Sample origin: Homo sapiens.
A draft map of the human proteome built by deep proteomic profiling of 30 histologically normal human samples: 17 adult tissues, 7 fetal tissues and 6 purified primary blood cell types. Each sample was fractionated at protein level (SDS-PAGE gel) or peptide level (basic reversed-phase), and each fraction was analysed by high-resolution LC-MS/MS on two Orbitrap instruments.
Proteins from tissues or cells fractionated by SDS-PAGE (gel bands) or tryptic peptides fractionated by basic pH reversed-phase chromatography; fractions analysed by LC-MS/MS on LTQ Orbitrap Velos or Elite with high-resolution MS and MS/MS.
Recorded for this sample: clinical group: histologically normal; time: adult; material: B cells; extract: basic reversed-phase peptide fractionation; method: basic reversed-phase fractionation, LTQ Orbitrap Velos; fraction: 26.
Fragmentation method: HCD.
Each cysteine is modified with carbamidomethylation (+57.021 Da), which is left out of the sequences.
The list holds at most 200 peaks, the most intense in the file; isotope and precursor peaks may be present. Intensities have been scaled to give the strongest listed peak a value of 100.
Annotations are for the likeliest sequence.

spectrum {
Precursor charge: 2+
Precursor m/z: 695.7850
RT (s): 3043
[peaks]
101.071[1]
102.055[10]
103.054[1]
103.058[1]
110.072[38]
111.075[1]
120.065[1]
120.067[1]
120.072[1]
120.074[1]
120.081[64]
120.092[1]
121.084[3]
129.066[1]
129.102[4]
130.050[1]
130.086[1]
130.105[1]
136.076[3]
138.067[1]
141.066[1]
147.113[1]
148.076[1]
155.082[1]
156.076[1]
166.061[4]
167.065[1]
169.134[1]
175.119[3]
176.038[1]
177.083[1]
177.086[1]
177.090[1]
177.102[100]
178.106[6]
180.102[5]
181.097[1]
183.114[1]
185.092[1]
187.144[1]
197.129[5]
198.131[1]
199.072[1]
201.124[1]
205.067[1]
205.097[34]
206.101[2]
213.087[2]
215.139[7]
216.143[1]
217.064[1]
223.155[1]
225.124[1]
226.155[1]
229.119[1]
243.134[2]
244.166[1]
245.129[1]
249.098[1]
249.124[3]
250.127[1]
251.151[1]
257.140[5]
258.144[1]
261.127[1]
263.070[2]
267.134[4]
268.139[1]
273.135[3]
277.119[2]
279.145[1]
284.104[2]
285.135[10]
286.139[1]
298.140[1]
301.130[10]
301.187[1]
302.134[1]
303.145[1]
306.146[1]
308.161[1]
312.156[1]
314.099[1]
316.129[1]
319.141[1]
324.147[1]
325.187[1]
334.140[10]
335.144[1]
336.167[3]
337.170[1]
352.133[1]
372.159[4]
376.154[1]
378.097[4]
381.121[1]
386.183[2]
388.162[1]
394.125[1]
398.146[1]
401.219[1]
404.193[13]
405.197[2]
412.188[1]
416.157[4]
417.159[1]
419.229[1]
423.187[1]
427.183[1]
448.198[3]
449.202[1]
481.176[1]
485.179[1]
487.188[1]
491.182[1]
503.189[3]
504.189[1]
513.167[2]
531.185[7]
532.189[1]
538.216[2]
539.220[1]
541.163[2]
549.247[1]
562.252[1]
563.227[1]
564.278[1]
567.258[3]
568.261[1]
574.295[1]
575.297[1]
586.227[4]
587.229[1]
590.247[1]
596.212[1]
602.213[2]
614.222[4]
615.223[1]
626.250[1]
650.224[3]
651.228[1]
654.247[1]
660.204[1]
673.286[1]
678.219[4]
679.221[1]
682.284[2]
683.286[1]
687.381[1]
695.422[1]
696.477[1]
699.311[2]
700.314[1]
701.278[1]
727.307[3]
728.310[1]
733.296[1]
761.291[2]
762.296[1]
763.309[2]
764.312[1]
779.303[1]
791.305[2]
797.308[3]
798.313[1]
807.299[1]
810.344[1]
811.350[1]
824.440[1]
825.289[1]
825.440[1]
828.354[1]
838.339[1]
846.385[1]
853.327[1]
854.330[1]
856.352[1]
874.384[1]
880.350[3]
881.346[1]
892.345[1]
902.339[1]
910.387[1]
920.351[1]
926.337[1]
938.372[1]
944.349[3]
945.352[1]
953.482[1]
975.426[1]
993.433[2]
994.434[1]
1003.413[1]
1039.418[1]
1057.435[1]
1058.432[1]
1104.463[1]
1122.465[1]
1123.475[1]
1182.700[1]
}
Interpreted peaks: 120.065 y1; 267.134 y2; 404.193 y3; 567.258 y4; 682.284 y5; 797.308 y6; 944.349 y7; 1057.435 y8; 205.097 b2; 334.140 b3; 102.055 y1-H2O; 249.124 y2-H2O; 386.183 y3-H2O; 549.247 y4-H2O; 779.303 y6-H2O; 880.350 y7-CH4SO; 926.337 y7-H2O; 993.433 y8-CH4SO; 1039.418 y8-H2O; 316.129 b3-H2O; 177.102 a2; 306.146 a3; 215.139 internal EL-CO; 225.124 internal EL-H2O; 243.134 internal EL; 257.140 internal HF-CO; 261.127 internal LM[+15.9949]; 263.070 internal M[+15.9949]D; 273.135 internal YH-CO; 277.119 internal FE; 285.135 internal HF; 301.130 internal YH; 376.154 internal LM[+15.9949]D; 378.097 internal M[+15.9949]DD; 394.125 internal DDY; 416.157 internal DYH; 448.198 internal YHF; 491.182 internal LM[+15.9949]DD; 531.185 internal DDYH; 541.163 internal M[+15.9949]DDY; 563.227 internal DYHF; 110.072 imm H; 120.081 imm F; 136.076 imm Y; 103.058 y1-H2O+i; 111.075 imm H+i; 121.084 imm F+i; 178.106 a2+i; 206.101 b2+i; 216.143 internal EL-CO+i; 250.127 y2-H2O+i; 258.144 internal HF-CO+i; 268.139 y2+i; 286.139 internal HF+i; 302.134 internal YH+i; 335.144 b3+i; 405.197 y3+i; 417.159 internal DYH+i; 449.202 internal YHF+i; 532.189 internal DDYH+i; 568.261 y4+i; 683.286 y5+i; 798.313 y6+i; 881.346 y7-CH4SO+i; 945.352 y7+i; 994.434 y8-CH4SO+i; 1058.432 y8+i
Shortlist:
  GFELM[+15.9949]DDYHFT (0.99)
Theoretical neutral mass: 1389.5547 Da
Matched intensity: 74%
Backbone bonds with an ion: 9 of 10
From protein: Myeloid cell nuclear differentiation antigen (MNDA, P41218)
Position in protein: 13-23
Residues the ladder does not order: G1-F2